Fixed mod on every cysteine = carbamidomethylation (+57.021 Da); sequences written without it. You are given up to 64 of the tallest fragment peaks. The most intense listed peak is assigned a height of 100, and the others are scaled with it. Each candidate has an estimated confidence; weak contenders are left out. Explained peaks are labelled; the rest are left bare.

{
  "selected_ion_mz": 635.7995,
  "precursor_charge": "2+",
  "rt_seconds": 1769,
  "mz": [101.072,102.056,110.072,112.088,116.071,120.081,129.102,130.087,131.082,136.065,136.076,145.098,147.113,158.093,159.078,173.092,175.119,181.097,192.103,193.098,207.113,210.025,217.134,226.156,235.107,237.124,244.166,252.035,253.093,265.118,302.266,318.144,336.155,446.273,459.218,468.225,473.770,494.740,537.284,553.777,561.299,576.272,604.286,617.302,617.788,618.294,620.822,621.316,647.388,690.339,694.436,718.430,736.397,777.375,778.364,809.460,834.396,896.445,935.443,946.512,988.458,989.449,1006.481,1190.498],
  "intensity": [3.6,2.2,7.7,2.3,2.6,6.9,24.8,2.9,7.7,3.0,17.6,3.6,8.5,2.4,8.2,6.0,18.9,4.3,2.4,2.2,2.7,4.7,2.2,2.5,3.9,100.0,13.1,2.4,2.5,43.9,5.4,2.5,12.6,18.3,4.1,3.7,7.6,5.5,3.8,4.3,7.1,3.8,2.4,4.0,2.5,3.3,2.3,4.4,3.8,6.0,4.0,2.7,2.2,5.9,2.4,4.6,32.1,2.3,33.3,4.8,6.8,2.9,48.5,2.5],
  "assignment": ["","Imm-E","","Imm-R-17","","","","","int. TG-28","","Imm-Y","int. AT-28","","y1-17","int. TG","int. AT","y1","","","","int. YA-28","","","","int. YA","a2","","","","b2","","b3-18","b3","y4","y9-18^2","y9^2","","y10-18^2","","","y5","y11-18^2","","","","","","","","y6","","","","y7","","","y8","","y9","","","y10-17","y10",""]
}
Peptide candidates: {"TYATGSEDGTIR": "firm, 99%"}
Molecular formula: C52H83N15O22
Precursor error: +0.6 ppm
Bonds covered: 8 of 11
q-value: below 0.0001
Protein's organism: Ectocarpus siliculosus
Measured neutral mass: 1269.584 Da
Order not fixed by the main ion series: T1-Y2, G9-I11

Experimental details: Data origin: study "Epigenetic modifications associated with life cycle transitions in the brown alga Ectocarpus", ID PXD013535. The sample material stems from Ectocarpus siliculosus. Experimental condition: strain: Ec32; material: histones from isolated nuclei; extract: acid-extracted histones, SDS-PAGE gel band, protease digest. Proteins were subjected to digestion with trypsin. Instrument: Q Exactive HF-X, HCD.